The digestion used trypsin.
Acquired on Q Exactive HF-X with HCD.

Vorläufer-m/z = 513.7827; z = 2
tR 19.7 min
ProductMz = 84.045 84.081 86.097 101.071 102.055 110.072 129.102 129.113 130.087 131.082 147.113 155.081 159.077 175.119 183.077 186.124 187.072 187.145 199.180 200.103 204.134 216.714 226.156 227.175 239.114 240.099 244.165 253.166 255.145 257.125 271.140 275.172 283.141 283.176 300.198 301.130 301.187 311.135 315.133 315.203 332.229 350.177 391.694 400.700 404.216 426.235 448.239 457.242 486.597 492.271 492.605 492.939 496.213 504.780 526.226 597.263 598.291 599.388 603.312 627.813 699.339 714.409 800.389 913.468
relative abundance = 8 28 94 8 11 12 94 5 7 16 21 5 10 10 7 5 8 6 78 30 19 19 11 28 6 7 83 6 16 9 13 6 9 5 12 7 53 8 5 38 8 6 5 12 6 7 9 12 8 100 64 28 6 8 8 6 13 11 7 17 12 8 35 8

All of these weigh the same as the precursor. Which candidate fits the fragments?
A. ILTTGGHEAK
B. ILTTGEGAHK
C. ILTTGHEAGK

C; ILTTGHEAGK.

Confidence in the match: 99%
Assignments: 147.113 (y1), 204.134 (y2), 275.172 (y3), 404.216 (y4), 271.140 (y5^2+), 598.291 (y6), 699.339 (y7), 350.177 (y7^2+), 800.389 (y8), 400.700 (y8^2+), 913.468 (y9), 457.242 (y9^2+), 227.175 (b2), 129.102 (y1-H2O), 130.087 (y1-NH3), 186.124 (y2-H2O), 391.694 (y8-H2O^2+), 448.239 (y9-H2O^2+), 199.180 (a2), 504.780 (precursor-H2O^2+), 84.045 (immonium E-H2O), 84.081 (immonium K-NH3), 86.097 (immonium L/I), 102.055 (immonium E), 110.072 (immonium H)